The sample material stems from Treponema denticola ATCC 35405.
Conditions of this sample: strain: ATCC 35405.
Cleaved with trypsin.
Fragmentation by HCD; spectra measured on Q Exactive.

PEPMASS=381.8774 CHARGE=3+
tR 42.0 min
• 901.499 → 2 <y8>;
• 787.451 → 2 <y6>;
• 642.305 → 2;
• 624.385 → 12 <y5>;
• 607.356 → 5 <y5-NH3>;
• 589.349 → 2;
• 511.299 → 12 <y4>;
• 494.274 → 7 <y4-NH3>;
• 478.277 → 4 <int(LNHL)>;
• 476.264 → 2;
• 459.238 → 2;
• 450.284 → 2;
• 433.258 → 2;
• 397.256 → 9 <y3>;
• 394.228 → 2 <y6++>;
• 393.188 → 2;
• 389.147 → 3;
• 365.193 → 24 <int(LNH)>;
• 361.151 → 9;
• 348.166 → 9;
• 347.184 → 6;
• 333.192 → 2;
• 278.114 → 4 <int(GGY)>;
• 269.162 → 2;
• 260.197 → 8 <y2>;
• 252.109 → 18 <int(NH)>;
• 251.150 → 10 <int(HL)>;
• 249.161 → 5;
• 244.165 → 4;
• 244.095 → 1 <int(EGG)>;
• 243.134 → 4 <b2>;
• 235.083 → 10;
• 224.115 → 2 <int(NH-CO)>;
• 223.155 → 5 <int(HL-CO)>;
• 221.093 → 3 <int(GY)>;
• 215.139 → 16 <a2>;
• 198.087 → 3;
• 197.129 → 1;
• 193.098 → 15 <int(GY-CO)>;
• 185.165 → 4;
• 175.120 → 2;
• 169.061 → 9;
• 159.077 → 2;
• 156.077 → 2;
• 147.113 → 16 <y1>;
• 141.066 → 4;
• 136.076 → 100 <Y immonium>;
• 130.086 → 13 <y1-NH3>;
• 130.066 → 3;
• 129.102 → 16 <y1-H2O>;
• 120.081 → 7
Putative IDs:
1. IEGGYLNHLK (99%)
Calculated monoisotopic mass: 1142.6084 Da | Cleavages seen: 7 of 9 | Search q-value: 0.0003 | Protein: Probable cytosol aminopeptidase (pepA, Q73QZ3) | Residues: 21-30 | Organism: Treponema denticola